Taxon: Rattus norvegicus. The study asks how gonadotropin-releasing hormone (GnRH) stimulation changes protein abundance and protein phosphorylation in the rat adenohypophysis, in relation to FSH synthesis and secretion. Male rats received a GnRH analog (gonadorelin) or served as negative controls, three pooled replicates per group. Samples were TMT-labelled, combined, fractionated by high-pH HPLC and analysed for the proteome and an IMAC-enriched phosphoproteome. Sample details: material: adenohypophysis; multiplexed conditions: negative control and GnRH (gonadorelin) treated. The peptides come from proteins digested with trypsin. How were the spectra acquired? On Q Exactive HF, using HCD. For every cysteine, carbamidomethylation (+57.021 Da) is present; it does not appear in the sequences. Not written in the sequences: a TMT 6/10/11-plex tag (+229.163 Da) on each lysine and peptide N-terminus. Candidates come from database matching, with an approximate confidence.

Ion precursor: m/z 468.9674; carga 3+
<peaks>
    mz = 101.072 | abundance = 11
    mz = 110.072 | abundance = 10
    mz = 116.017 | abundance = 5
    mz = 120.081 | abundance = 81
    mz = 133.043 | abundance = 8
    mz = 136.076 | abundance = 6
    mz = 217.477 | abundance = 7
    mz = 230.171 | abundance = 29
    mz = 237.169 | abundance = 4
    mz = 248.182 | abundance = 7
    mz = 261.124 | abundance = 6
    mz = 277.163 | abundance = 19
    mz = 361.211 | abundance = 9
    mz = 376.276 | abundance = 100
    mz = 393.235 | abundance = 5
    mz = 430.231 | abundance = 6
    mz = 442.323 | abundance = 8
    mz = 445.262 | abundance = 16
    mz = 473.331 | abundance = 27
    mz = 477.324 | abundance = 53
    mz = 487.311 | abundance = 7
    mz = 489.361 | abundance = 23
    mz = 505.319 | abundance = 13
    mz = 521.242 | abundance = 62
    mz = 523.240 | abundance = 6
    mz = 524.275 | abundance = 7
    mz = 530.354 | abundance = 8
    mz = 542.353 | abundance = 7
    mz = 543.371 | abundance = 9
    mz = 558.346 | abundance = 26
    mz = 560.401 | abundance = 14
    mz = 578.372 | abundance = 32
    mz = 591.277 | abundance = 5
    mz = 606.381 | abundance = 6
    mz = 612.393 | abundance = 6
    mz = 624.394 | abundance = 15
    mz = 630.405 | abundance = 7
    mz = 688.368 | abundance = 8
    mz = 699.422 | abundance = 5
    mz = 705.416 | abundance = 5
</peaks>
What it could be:
  LVTSSQALK	very high
Elemental formula: C57[13C]8H115N13[15N]2O18
Monoisotopic mass: 1403.8754 Da
Matched intensity: 31%
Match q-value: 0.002
Precursor neutral mass: 1403.880 Da
Order not fixed by the main ion series: L1-V2, S5-Q6
Peaks accounted for:
| m/z | ion |
|---|---|
| 376.276 | y1 |
| 489.361 | y2 |
| 560.401 | y3 |
| 442.323 | b2 |
| 543.371 | b3 |
| 630.405 | b4 |
| 612.393 | b4-H2O |
| 699.422 | b5-H2O |
| 101.072 | imm Q |
| 230.171 | whole tag |